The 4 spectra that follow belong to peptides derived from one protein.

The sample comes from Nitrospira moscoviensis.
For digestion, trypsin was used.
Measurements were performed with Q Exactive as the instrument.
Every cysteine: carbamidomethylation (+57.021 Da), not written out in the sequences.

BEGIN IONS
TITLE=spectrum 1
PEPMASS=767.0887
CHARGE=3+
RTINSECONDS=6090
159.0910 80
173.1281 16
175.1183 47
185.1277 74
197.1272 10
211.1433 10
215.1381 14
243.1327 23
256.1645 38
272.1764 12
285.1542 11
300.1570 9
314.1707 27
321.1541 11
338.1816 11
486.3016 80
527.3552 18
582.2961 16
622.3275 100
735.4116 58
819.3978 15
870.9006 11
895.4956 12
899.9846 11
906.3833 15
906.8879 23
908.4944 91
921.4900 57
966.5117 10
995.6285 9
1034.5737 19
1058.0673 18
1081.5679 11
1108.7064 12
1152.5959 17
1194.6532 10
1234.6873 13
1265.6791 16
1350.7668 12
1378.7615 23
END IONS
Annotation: 622.3275 y5 | 908.4944 y15²⁺ | 159.0910 Imm-W | 185.1277 b2 | 735.4116 y6 | 921.4900 y7 | 175.1183 y1 | 256.1645 b3 | 1378.7615 b13 | 1034.5737 y8 | 1058.0673 y18²⁺ | 1152.5959 b11 | 1265.6791 b12 | 582.2961 internal PNRVD | 1234.6873 y10 | 1350.7668 a13 | 285.1542 internal LGN | 321.1541 y2-NH3 | 899.9846 y15-NH3²⁺ | 338.1816 y2
Best match: ALAIDPNRVDSLLWLGNIYR (secure, 99%)

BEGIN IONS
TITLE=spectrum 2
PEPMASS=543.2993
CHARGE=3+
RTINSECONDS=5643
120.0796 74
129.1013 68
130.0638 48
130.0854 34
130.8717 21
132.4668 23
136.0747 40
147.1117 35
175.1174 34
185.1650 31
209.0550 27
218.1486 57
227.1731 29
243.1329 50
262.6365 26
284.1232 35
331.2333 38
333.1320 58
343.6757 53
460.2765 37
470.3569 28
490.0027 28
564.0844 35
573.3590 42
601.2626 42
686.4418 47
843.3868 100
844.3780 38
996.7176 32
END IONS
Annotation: 843.3868 b7 | 129.1013 y1-H2O | 218.1486 y2 | 686.4418 y6 | 601.2626 b5 | 573.3590 y5 | 331.2333 y3 | 460.2765 y4 | 147.1117 y1 | 130.0854 y1-NH3
Best match: VDDRDIEVLLELAK (secure, 99%)

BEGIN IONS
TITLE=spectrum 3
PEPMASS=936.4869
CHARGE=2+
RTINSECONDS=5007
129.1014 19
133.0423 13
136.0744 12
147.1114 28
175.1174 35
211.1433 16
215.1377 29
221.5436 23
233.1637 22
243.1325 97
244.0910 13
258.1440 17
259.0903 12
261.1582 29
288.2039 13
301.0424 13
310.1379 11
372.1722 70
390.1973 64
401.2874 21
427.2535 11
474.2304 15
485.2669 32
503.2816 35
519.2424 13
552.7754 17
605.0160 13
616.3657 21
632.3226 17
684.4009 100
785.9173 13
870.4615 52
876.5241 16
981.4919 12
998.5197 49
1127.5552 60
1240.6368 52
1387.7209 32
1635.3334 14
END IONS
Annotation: 684.4009 y6 | 243.1325 b2 | 372.1722 b3 | 390.1973 internal ELF | 1127.5552 y10 | 870.4615 y8 | 1240.6368 y11 | 998.5197 y9 | 175.1174 y1 | 503.2816 internal ELFL | 485.2669 b4 | 1387.7209 y12 | 215.1377 a2 | 261.1582 internal LF | 233.1637 internal LF-CO | 401.2874 y3 | 632.3226 b5 | 288.2039 y2 | 519.2424 internal EELF | 259.0903 internal EE | 981.4919 y9-NH3
Best match: LEELFLEQGEPGEIIR (secure, 99%)

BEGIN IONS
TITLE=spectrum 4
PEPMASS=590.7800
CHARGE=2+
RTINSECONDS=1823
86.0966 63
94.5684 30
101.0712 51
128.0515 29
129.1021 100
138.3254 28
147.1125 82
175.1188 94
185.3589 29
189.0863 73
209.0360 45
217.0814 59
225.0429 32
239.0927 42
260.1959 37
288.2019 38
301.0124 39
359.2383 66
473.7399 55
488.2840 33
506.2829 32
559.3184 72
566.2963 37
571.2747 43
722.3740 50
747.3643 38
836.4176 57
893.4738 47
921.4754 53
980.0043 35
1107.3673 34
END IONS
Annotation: 175.1188 y1 | 189.0863 a2 | 559.3184 y5 | 359.2383 y3 | 86.0966 Imm-L/I | 217.0814 b2 | 836.4176 y7 | 473.7399 y8-H2O²⁺ | 101.0712 Imm-Q | 722.3740 y6 | 288.2019 y2 | 488.2840 y4
Best match: SEQNYAEAIR (secure, 99%)

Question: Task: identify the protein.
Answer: Uncharacterized protein (NITMOv2_0971, A0A0K2G8Y3).

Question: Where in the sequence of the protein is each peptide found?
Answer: ALAIDPNRVDSLLWLGNIYR (112-131), SEQNYAEAIR (132-141), VDDRDIEVLLELAK (149-162), LEELFLEQGEPGEIIR (305-320).

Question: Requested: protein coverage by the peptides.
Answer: Sequence coverage: 60/465 residues, 13%.